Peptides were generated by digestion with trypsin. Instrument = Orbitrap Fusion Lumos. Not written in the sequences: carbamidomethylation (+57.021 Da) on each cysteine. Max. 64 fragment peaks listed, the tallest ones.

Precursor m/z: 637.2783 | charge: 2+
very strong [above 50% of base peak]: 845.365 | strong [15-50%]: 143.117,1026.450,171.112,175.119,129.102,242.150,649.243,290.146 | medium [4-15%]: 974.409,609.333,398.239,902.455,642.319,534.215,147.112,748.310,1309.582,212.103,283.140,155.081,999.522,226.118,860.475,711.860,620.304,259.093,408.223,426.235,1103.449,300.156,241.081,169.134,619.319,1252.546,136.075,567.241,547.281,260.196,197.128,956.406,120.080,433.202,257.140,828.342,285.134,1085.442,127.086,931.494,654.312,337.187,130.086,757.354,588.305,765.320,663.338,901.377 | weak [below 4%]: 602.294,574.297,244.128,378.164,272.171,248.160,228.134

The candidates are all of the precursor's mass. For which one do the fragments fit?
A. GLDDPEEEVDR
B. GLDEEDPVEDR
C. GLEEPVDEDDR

GLEEPVDEDDR (C). The b and y ion matches total 4 for A, 4 for B and 10 for C.

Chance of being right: 0.99
Identified fragments: 143.117 a(2) | 169.134 int. PV-CO | 171.112 b(2) | 175.119 y(1) | 197.128 int. PV | 241.081 int. EE-H2O | 259.093 int. EE | 290.146 y(2) | 300.156 b(3) | 534.215 y(4) | 649.243 y(5) | 748.310 y(6) | 828.342 y(7)-NH3 | 845.365 y(7) | 956.406 y(8)-H2O | 974.409 y(8) | 1085.442 y(9)-H2O | 1103.449 y(9)